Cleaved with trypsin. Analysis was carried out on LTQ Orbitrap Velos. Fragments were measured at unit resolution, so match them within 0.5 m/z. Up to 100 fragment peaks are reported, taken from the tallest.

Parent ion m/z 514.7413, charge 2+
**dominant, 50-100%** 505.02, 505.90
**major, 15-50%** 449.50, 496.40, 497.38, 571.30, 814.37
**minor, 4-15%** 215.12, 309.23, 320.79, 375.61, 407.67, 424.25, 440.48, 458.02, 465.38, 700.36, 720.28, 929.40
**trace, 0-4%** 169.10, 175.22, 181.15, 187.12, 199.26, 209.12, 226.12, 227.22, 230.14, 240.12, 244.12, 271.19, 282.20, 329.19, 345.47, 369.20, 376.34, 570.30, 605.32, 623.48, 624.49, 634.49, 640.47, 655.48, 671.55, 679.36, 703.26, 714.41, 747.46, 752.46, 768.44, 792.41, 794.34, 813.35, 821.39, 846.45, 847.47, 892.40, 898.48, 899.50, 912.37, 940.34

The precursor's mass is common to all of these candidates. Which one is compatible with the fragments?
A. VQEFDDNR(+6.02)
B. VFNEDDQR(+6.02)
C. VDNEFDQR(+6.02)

(C)
b and y ions that find a matching peak: 3 for A, 7 for B and 14 for C.

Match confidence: 99%
Fragment matches: y1 at 181.15; b2 at 215.12; y2 at 309.23; y6(2+) at 407.67; y3 at 424.25; b4 at 458.02; y7(2+) at 465.38; y4 at 571.30; b5 at 605.32; y5 at 700.36; b6-NH3 at 703.26; b6 at 720.28; y6 at 814.37; y7 at 929.40